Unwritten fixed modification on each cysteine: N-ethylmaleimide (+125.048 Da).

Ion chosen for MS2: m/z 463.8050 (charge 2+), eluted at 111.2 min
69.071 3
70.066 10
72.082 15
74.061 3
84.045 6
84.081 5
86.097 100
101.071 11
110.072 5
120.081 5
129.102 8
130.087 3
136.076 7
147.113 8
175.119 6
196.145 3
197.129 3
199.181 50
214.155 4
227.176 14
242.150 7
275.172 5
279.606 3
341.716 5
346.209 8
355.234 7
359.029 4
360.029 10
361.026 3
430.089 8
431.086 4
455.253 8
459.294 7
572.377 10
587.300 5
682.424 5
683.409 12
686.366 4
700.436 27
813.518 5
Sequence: IIQLLAQK
Confidence: high
Runners-up: -
Modified residues: none
Calculated mass: 925.5961 Da
Mass error: -0.7 ppm
Source protein: Protein purity of essence (poe, Q9VLT5)
Position in protein: 3926-3933
Neutral mass: 925.595 Da
Assigned peaks: 86.097 -> immonium L/I, 199.181 -> a2, 700.436 -> y6, 227.176 -> b2, 683.409 -> y6-NH3, 101.071 -> immonium Q, 572.377 -> y5, 129.102 -> y1-H2O, 346.209 -> y3, 147.113 -> y1, 355.234 -> b3, 459.294 -> y4, 242.150 -> int. IQ, 84.045 -> immonium Q-NH3, 813.518 -> y7, 84.081 -> immonium K-NH3, 275.172 -> y2, 214.155 -> int. IQ-CO, 130.087 -> y1-NH3

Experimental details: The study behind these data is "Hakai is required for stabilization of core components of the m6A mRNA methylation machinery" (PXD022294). Species of origin: Drosophila melanogaster. The sample: strain: S2R+; material: cells; genotype: control knockdown (lacZ dsRNA). The protease here was trypsin. Peptides were fragmented with HCD and the spectra were recorded on Q Exactive Plus.